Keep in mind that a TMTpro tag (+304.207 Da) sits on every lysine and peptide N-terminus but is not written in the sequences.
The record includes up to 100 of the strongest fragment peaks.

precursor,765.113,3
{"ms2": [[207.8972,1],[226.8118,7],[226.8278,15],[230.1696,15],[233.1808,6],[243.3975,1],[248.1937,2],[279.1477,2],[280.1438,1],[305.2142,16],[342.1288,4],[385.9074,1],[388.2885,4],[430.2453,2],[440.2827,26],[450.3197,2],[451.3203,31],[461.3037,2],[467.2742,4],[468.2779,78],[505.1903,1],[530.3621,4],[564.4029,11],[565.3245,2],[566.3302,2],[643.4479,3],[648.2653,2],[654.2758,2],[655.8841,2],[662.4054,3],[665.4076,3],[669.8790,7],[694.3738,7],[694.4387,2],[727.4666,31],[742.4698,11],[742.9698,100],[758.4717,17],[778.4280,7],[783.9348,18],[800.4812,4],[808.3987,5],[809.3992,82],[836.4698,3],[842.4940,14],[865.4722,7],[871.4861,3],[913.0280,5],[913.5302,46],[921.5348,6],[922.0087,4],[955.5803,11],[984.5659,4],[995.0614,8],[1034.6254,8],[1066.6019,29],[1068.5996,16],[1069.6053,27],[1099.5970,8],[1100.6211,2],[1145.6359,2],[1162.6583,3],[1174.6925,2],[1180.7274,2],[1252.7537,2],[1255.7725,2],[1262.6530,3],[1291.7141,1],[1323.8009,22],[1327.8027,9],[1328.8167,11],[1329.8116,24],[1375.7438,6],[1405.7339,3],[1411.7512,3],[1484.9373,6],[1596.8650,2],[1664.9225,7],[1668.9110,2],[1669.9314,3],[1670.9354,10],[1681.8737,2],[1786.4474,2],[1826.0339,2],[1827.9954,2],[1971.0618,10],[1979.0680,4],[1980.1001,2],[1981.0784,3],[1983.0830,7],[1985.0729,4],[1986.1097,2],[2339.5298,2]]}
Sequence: YPEDPKLDYIK - 0.99
Mods: only the fixed ones
Chemical formula: C89[13C]21H172N16[15N]6O29
Matched intensity: 61%
Backbone bonds with an ion: 10 of 10
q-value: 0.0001
Stretches of unproven order: none
What each peak is: 742.97 y7++, 809.40 b4, 468.28 b1, 913.53 y10++, 451.32 y1, 727.47 y3, 440.28 a1, 783.93 b8++, 758.47 internal-DPKL, 305.21 cleaved tag, 842.49 y4, 955.58 y5, 564.40 y2, 1034.63 internal-PKLDYI, 669.88 b6++, 865.47 b9++, 694.37 b3, 1484.94 y7, 921.53 internal-PKLDY, 922.01 b10++, 800.48 y8++, 342.13 internal-PED, 530.36 internal-PK, 984.57 internal-PEDPKL, 871.49 internal-PEDPK, 643.45 internal-PKL, 1826.03 y10, 694.44 y6++, 565.32 b2

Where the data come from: Proteins were cut into peptides with trypsin. Run on Orbitrap Fusion Lumos.